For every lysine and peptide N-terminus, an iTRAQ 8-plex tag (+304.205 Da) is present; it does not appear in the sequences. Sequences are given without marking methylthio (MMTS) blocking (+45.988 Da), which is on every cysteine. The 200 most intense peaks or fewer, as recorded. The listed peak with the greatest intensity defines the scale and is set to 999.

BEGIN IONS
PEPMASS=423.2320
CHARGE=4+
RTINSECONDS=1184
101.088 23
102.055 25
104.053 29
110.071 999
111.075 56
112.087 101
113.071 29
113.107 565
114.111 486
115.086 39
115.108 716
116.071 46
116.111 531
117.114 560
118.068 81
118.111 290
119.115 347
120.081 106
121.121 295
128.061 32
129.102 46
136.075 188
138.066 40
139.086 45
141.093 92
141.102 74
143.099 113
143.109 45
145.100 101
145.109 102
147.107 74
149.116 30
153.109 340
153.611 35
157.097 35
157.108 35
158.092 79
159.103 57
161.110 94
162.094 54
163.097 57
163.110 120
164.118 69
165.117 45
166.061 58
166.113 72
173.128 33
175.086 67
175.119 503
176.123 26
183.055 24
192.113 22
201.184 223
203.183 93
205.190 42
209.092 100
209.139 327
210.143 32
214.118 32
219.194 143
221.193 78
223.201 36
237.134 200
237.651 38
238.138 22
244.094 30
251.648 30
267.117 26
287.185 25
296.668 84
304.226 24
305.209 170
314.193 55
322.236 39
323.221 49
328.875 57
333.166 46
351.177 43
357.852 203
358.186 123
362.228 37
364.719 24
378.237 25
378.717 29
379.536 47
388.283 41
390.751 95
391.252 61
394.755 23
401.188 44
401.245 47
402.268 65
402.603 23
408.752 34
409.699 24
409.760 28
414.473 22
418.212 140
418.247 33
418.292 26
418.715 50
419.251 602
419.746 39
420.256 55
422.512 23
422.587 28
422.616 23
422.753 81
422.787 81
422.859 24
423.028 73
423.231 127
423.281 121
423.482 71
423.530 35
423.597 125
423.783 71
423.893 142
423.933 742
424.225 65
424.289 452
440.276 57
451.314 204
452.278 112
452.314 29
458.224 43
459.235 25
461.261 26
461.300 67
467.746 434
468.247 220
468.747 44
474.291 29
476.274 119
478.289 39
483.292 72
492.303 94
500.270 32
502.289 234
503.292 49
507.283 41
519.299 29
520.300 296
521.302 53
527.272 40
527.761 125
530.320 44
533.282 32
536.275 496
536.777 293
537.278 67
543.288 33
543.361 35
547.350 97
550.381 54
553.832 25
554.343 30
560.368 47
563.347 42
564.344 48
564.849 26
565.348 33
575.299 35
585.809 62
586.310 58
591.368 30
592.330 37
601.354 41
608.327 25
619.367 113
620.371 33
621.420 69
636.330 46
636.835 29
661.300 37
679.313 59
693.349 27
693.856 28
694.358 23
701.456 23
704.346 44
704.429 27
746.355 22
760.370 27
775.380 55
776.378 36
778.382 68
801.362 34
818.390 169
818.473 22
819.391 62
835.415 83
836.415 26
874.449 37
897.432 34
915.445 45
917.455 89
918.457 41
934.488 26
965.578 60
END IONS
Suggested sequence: NTVHVNENFRR
Certainty: 0.99
Alternative assignments: -
Modifications: only the fixed ones
Elemental formula: C65[13C]7H116N25[15N]O21
Precursor mass error: -1.5 ppm
Explained intensity: 57%
Order not fixed by the main ion series: N6-E7
Assignments: 102.055 imm. E, 110.071 imm. H, 111.075 imm. H 13C, 112.087 imm. R-NH3, 113.107 reporter, 114.111 reporter, 115.108 reporter, 116.111 reporter, 117.114 reporter, 118.111 reporter, 119.115 reporter, 121.121 reporter, 157.108 y1-H2O, 158.092 y1-NH3, 166.113 y2^2, 175.119 y1, 176.123 y1 13C, 209.139 int(VH-CO), 210.143 int(VH-CO) 13C, 214.118 int(VN), 237.134 int(VH), 238.138 int(VH) 13C, 244.094 int(NE), 296.668 y4^2, 314.193 y2-NH3, 351.177 int(HVN), 357.852 y8^3, 358.186 y8^3 13C, 378.717 b4^2, 409.699 y6-NH3^2, 418.212 y6^2, 418.715 y6^2 13C, 419.251 b1, 420.256 b1 13C, 423.231 prec^4, 423.482 prec^4 13C, 459.235 y7-NH3^2, 461.261 y3-NH3, 467.746 y7^2, 468.247 y7^2 13C, 468.747 y7^2 13C2, 478.289 y3, 492.303 a2, 502.289 b2-H2O, 503.292 b2-H2O 13C, 520.300 b2, 521.302 b2 13C, 527.272 y8-H2O^2, 527.761 y8-NH3^2, 536.275 y8^2, 536.777 y8^2 13C, 537.278 y8^2 13C2, 575.299 y4-NH3, 585.809 y9^2, 586.310 y9^2 13C, 592.330 y4, 601.354 b3-H2O, 619.367 b3, 620.371 b3 13C, 636.330 y10^2, 636.835 y10^2 13C, 704.346 y5-NH3, 818.390 y6-NH3, 819.391 y6-NH3 13C, 835.415 y6, 836.415 y6 13C, 917.455 y7-NH3, 918.457 y7-NH3 13C, 934.488 y7

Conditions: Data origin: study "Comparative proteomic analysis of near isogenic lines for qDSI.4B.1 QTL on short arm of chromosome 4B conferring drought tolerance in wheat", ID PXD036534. Species of origin: Triticum aestivum. Recorded for this sample: strain: near-isogenic line pair qDSI.4B.1-8; material: flag leaf; time: 7 days after anthesis; fraction: 8. Proteins were digested with trypsin. The measurements were made on Q Exactive HF.